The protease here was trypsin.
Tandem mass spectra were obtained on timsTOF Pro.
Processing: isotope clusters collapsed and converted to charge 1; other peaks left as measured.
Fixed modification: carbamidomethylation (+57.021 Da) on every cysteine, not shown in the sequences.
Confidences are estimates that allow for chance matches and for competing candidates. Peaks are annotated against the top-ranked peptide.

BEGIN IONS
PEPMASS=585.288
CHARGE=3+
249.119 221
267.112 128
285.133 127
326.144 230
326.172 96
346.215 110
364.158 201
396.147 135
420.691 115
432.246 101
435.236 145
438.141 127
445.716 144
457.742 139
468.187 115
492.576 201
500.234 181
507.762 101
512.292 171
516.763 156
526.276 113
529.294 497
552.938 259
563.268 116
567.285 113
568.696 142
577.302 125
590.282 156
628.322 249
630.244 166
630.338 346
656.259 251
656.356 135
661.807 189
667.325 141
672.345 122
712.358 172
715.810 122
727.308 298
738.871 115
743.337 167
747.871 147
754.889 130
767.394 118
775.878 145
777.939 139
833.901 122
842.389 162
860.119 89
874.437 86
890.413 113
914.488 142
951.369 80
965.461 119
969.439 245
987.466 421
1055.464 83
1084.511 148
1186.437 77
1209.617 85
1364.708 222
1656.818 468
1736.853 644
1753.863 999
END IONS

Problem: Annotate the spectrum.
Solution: y4 (432.25); y5 (529.29); y6 (630.34); y7 (767.39); y8 (914.49); y8++ (457.74); y12 (1364.71); y14 (1656.82); y14+++ (552.94); b5 (656.26); b6 (727.31); b6++ (364.16); b7++ (420.69); b8 (987.47); b11++ (661.81); b13++ (775.88); y11-H2O (1209.62); y13-NH3++ (738.87); b8-H2O (969.44); prec (1753.86); int(PVE) (326.17); int(HTPV) (435.24)

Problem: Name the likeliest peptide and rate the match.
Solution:
1) PYEHEALFHTPVEGK (confidence 0.99)